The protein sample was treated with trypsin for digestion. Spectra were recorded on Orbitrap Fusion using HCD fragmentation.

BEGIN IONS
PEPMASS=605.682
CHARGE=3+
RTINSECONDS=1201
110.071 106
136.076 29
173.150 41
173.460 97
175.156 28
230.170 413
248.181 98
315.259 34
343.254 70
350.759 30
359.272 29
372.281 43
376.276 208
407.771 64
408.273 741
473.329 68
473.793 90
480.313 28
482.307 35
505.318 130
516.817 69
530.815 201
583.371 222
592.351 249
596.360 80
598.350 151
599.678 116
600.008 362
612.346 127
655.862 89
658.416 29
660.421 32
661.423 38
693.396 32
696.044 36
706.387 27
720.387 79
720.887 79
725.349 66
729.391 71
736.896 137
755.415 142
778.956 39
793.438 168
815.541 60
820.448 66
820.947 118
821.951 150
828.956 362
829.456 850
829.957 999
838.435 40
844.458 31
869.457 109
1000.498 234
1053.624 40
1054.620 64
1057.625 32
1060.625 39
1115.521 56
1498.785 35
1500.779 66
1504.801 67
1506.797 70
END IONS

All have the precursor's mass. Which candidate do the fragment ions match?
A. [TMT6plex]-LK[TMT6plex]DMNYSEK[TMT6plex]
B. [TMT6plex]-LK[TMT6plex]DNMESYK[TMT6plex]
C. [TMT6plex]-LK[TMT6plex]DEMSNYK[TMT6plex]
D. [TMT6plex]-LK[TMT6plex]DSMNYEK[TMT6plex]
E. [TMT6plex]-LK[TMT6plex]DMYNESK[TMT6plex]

Choice A ([TMT6plex]-LK[TMT6plex]DMNYSEK[TMT6plex]). How many b and y ions does each candidate match? 18 for A, 12 for B, 9 for C, 11 for D and 14 for E.

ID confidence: 0.99
Peak annotations:
b3++: 408.273
intact tag: 230.170
prec-NH3+++: 600.008
y3+: 592.351
y6+: 1000.498
y1+: 376.276
b5++: 530.815
y4+: 755.415
y8++: 736.896
y2+: 505.318
b6++: 612.346
prec-H2O+++: 599.678
y5+: 869.457
b4++: 473.793
b7++: 655.862
b8++ isotope: 720.887
b8++: 720.387
b1+: 343.254
b3+: 815.541
y7+: 1115.521
b5+: 1060.625
a1+: 315.259
b2++: 350.759
imm(Y): 136.076